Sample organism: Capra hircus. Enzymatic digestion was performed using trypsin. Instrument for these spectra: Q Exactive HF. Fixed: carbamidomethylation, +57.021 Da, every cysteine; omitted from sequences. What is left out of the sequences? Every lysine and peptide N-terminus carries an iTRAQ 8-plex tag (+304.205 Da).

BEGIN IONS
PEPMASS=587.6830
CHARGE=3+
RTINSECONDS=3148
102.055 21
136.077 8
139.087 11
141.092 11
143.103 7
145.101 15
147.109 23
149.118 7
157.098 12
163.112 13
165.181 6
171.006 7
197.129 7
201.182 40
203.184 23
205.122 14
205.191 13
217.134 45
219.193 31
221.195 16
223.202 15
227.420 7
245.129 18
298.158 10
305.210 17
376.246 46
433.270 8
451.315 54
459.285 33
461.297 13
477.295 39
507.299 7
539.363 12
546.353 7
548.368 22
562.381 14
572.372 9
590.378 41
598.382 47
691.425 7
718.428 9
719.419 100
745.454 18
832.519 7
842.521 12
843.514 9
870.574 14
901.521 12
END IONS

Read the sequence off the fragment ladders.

In neutral form, the 3+ precursor at m/z 587.6830 has a mass of 1760.027 Da.

y ions: C-terminus first, starting mass water plus a proton (19.018):
y1 451.315: +432.297 = K(+304.21)
y2 598.382: +147.067 = F
y3 745.454: +147.072 = F
Going from the last y ion to the whole peptide (MH+): 1015.58 = a stretch of undetermined residues

b ladder from the N-terminus, baseline proton = 1.007:
b1 376.246: +375.239 = A with the terminal +304.21
b2 477.295: +101.049 = T
b3 590.378: +113.083 = L/I
b4 719.419: +129.041 = E

From b 719.419, y 745.454 and the neutral mass: 297.17 = a stretch of undetermined residues

Partial sequence: ATLE<gap 297.17>FFK. L stands for leucine or isoleucine, which have the same mass.

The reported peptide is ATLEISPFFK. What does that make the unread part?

ISP accounts for the 297.17 gap (calc. 297.169).
Whole peptide: calculated 1760.033 Da, measured 1760.027.

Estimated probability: 0.99
Ions assigned: 102.055: immonium E, 305.210: tag ion, 376.246: b1, 451.315: y1, 459.285: b2-H2O, 477.295: b2, 562.381: a3, 572.372: b3-H2O, 590.378: b3, 598.382: y2, 691.425: a4, 719.419: b4, 745.454: y3, 901.521: b6-H2O